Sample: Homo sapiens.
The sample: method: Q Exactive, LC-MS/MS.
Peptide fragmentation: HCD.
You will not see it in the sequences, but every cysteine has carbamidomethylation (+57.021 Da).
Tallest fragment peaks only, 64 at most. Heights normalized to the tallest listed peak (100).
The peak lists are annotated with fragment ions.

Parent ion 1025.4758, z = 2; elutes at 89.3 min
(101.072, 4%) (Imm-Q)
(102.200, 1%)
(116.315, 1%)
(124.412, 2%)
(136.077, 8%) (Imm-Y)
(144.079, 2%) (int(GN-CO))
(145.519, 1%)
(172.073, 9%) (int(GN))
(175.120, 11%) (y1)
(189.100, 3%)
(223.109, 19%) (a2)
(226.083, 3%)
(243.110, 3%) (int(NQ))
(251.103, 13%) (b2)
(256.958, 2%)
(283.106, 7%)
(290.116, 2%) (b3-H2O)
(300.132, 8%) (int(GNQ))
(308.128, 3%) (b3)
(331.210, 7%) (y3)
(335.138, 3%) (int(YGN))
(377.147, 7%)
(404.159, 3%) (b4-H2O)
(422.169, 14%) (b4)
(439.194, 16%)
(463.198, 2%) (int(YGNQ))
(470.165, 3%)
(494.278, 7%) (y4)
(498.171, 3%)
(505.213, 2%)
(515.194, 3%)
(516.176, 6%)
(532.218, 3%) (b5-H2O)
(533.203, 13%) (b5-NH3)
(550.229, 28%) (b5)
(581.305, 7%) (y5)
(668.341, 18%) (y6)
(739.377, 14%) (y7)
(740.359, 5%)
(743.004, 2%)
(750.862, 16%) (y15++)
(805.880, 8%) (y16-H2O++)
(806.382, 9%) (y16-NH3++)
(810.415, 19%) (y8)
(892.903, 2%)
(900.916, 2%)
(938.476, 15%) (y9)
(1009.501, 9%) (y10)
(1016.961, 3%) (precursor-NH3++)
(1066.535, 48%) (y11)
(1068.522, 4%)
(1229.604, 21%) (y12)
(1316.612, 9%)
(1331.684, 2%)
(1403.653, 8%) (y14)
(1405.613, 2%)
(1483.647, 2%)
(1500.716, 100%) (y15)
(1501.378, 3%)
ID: SYGNQPSSYGAQAASSYGVR (high, 99%)
Chemical formula: C87H128N26O32
Error: +8.9 ppm
Matched intensity: 83%
Species: Homo sapiens
Observed mass: 2048.937 Da